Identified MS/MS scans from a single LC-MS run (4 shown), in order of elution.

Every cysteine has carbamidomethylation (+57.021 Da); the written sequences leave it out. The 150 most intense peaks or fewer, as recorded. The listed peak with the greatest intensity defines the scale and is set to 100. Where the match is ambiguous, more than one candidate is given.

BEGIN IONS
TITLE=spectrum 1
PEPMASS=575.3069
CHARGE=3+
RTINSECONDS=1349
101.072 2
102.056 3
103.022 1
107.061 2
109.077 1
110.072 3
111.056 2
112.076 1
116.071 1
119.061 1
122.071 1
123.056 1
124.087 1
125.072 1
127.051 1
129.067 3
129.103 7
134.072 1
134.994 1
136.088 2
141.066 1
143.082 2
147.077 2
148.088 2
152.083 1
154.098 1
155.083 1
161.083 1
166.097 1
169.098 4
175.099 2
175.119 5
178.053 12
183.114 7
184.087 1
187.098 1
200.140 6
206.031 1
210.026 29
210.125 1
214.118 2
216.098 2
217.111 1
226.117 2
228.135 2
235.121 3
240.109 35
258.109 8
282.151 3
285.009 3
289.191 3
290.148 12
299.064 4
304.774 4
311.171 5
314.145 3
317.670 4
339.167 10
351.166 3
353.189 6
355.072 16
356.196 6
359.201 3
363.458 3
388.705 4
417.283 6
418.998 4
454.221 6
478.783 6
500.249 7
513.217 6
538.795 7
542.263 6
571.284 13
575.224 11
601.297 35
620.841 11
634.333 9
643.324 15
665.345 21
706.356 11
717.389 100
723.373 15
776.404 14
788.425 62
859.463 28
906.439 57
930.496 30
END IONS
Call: QVQQPAAAAAAGGGEKAAK (confident, 99%)
Calculated monoisotopic mass: 1722.9013 Da | Matched intensity: 47% | Protein: Glycerol-3-phosphate acyltransferase (CHLRE_06g273250v5, H9CTH0) | Residues whose order the peaks leave open: Q1-V2, P5-A7, G12-E15, A17-K19
What each peak is: 717.39 y8, 788.43 y9, 930.50 y11, 859.46 y10, 723.37 b7, 776.40 b8-18, 706.36 b7-17, 620.84 y15^2, 339.17 b3-17, 634.33 b6-18, 129.10 y1-18, 200.14 a2, 356.20 b3, 417.28 y4, 311.17 internal-PAAA, 169.10 internal-PA, 289.19 y3, 359.20 y8^2, 129.07 internal-AG, 102.06 imm. E, 214.12 internal-AAA, 143.08 internal-AA, 226.12 internal-QP, 228.14 b2, 101.07 a1, 210.13 b2-18

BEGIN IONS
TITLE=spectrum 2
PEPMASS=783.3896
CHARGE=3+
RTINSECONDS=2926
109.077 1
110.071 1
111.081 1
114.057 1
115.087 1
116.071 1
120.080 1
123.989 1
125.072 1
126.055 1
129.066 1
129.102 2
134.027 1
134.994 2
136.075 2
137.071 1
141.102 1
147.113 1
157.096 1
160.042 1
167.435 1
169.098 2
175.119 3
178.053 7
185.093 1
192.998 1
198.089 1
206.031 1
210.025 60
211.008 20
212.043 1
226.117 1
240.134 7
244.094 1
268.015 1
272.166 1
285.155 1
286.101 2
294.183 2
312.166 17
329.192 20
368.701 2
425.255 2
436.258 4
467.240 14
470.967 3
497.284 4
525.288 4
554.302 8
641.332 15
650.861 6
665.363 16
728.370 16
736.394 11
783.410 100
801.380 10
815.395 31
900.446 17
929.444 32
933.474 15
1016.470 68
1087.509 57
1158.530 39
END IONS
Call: SPPVAAAAAGSAPAAAASNSSSGPAPGR (confident, 99%)
Calculated monoisotopic mass: 2347.1516 Da | Matched intensity: 58% | Protein: Uncharacterized protein (CHLRE_04g217933v5, A0A2K3DTG8) | Residues whose order the peaks leave open: S1-P2, P3-A8, G10-A15, P24-A25, P26-G27
What each peak is: 1016.47 y11, 1087.51 y12, 1158.53 y13, 929.44 y10, 815.40 y9, 329.19 y3, 312.17 y3-17, 728.37 y8, 665.36 b8, 933.47 b12-18, 641.33 y7, 736.39 b9, 554.30 y6, 240.13 internal-APA, 497.28 y5, 175.12 y1, 294.18 internal-PPV, 169.10 internal-AP, 285.16 internal-AAAA, 185.09 b2, 157.10 a2, 226.12 internal-GPA, 141.10 internal-AP-28, 129.07 internal-AG

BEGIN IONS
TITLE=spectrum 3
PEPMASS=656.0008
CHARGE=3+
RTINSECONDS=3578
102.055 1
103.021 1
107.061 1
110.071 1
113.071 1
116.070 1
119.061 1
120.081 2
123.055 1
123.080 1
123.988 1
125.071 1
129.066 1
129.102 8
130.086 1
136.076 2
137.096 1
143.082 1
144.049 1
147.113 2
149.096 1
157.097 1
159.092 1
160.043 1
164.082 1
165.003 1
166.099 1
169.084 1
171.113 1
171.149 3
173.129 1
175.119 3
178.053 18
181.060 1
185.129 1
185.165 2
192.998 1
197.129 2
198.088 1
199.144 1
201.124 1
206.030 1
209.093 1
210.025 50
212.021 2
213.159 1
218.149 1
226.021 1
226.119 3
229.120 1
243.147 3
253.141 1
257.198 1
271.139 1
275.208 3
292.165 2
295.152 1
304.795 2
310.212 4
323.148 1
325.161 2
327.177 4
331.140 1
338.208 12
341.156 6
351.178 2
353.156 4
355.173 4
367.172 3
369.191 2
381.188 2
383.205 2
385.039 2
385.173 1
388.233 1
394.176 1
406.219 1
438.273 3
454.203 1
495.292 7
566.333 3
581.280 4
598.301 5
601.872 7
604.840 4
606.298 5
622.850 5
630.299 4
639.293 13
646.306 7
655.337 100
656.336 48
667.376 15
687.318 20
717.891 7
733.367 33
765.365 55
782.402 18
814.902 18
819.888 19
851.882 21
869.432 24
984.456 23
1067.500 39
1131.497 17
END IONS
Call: (pyro)-QLIVGVNKM(ox)DSDTAGYKK (confident, 99%)
Calculated monoisotopic mass: 1964.9877 Da | Matched intensity: 46% | Residues whose order the peaks leave open: Q1-I3, G5-V6
What each peak is: 765.37 y14^2, 1067.50 y10-64, 733.37 y14-64^2, 869.43 y8, 984.46 y9, 687.32 y12^2, 814.90 y15^2, 782.40 y7, 1131.50 y10, 667.38 y6, 338.21 b3, 129.10 y1-18, 495.29 y4, 598.30 y11-64^2, 310.21 a3, 630.30 y11^2, 275.21 y2, 438.27 y3, 566.33 y5, 292.17 internal-YK, 185.17 internal-IV-28, 147.11 y1, 197.13 a2, 136.08 imm. Y, 157.10 internal-VG, 130.09 y1-17, 271.14 internal-GVN, 257.20 y2-18, 213.16 internal-IV, 129.07 internal-AG

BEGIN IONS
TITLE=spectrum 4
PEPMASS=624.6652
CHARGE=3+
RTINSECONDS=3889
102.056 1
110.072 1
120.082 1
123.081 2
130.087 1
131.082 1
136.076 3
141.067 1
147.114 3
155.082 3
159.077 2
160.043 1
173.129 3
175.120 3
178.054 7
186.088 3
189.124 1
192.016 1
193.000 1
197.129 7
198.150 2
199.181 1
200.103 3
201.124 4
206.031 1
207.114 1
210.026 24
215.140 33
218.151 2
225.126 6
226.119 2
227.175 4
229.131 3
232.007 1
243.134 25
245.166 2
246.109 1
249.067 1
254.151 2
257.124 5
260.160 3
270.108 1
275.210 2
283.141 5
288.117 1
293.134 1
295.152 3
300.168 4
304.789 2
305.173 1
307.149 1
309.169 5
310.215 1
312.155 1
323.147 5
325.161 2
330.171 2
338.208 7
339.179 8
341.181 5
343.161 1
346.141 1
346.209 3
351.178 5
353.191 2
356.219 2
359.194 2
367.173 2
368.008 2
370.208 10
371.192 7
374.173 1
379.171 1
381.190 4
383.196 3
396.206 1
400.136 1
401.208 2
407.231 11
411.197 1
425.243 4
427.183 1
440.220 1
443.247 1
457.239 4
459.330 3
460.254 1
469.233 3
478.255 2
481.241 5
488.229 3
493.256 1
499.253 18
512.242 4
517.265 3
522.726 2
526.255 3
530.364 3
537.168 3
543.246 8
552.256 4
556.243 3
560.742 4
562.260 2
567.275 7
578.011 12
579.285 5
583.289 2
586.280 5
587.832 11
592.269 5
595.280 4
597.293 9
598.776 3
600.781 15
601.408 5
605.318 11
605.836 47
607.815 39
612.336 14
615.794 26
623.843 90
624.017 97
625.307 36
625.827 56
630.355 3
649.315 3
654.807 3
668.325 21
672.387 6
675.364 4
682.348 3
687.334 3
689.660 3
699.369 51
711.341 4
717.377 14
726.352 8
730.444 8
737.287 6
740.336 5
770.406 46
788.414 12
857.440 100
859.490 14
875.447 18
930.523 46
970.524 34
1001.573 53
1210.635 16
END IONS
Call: AGAGAGAGTGSLAAEEAAALKK (probable, 90%)
Calculated monoisotopic mass: 1870.9749 Da | Matched intensity: 12% | Protein: Endoplasmic reticulum transmembrane protein (CHLRE_02g108050v5, A8I3S5) | Residues whose order the peaks leave open: A1-A3, A5-L12, A19-L20
What each peak is: 1001.57 y10, 930.52 y9, 859.49 y8, 730.44 y7, 601.41 y6, 257.12 b4, 740.34 b11-18, 229.13 a4, 530.36 y5, 459.33 y4, 200.10 b3, 147.11 y1, 275.21 y2, 367.17 b6-18, 130.09 y1-17, 102.06 imm. E

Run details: Organism: Chlamydomonas reinhardtii. Conditions of this sample: material: isolated lipid droplets; treatment: nitrogen starvation; genotype: abhd1-1 knockout. The digest was prepared with trypsin. Acquired on Q Exactive HF.